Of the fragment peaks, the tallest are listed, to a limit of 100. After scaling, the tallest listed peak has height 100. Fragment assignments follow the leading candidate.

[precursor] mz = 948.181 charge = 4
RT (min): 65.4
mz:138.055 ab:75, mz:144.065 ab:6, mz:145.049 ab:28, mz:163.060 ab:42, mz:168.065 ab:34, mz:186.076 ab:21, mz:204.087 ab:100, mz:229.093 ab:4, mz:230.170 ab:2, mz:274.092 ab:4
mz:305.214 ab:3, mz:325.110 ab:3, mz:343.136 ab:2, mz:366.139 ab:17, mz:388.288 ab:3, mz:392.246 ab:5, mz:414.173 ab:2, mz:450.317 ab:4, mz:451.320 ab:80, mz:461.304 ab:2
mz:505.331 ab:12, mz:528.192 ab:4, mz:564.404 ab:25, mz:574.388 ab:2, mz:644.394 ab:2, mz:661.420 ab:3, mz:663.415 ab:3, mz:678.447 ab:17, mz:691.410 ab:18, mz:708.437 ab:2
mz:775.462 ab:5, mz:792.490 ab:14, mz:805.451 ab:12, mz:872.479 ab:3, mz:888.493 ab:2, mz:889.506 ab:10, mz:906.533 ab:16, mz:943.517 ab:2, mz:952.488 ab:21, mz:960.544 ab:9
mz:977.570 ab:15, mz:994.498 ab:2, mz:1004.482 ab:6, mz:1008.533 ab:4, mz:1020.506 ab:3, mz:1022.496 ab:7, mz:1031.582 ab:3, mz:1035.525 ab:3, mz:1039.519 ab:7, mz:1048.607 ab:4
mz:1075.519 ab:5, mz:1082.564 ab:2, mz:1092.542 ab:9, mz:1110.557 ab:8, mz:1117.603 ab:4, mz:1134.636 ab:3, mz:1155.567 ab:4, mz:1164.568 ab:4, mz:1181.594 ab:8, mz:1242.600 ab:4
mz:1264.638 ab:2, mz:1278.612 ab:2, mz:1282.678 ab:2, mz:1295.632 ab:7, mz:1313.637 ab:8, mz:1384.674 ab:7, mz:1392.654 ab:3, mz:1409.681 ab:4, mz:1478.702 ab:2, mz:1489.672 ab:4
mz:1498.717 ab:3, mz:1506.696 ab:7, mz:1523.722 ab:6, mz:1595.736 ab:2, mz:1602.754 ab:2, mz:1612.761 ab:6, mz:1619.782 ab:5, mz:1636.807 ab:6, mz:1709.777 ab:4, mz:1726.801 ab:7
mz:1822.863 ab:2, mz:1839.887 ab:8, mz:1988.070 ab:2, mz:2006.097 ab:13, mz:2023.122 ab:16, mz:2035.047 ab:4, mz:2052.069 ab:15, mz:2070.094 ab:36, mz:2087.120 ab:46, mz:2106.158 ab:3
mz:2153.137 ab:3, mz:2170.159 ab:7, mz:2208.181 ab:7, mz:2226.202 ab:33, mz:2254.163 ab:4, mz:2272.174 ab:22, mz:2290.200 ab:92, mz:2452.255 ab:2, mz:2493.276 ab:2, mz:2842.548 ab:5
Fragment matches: y1 451.320, y2 564.404, y3 678.447, y4 792.490, y5 906.533, y6 977.570, y7 1048.607, y9 1282.678, b1 392.246, b2 505.331, b3 691.410, b4 805.451, b5 952.488, b6 1039.519, b7 1110.557, b8 1181.594, b9 1295.632, b10 1409.681, b11 1523.722, b12 1636.807, y3-NH3 661.420, y4-NH3 775.462, y5-NH3 889.506, y6-NH3 960.544, y7-NH3 1031.582, b5-CH4SO 888.493, b6-NH3 1022.496, b7-H2O 1092.542, b8-CH4SO 1117.603, b8-NH3 1164.568, b9-NH3 1278.612, b10-NH3 1392.654, b11-NH3 1506.696, b12-NH3 1619.782, a3 663.415, a7 1082.564, oxonium HexNAc fragment 138.055, oxonium HexNAc fragment 144.065, oxonium HexNAc-2H2O 168.065, oxonium HexNAc-H2O 186.076, oxonium HexNAc 204.087, oxonium HexHexNAc 366.139, oxonium Hex2HexNAc 528.192, Y0 2087.120, Y1 2290.200, Y2 2493.276, int NN 229.093, int NNN 343.136, int ANNN 414.173, cleaved tag 305.214
Sequences that fit:
#1 (tmtpro)-SLWNM(ox)SAANNNIK(tmtpro), glycosylated (about 1703 Da of glycan, composition uncertain)	0.90
Neutral mass: 3788.695 Da

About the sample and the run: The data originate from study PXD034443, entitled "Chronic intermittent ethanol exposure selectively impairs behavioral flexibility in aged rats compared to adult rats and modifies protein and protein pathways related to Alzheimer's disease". Species of origin: Rattus norvegicus. Recorded for this sample: material: hippocampus; time: young adult (8 weeks old at start); tmt mix: ethanol gavage and water gavage rats; fraction: 8. Enzymatic digestion was performed using trypsin. Which instrument? Q Exactive HF.